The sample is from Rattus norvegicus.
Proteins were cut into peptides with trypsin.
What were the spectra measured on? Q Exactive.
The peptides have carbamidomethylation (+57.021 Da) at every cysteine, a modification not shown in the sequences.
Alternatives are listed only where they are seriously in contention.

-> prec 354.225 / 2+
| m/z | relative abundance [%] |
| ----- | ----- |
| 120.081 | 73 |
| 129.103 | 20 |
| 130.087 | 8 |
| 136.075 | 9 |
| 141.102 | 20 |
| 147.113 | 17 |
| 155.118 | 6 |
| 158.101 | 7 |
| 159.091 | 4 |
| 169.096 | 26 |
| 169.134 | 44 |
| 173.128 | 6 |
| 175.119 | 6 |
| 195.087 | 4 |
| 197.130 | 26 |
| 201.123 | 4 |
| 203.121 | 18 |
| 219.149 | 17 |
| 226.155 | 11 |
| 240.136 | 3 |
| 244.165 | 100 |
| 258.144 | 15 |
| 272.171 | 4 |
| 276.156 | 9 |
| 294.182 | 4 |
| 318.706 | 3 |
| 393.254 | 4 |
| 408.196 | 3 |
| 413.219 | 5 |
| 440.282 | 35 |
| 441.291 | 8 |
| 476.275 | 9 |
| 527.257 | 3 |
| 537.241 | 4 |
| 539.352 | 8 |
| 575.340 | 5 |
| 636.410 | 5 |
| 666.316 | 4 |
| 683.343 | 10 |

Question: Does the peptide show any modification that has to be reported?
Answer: No, there is none to report.

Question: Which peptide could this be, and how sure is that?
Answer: APVPVPK 98%

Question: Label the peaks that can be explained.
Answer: 129.103 (y1-H2O), 130.087 (y1-NH3), 141.102 (a2), 147.113 (y1), 169.096 (b2), 226.155 (y2-H2O), 244.165 (y2), 294.182 (internal-PVP), 318.706 (y6++), 440.282 (y4), 539.352 (y5), 636.410 (y6)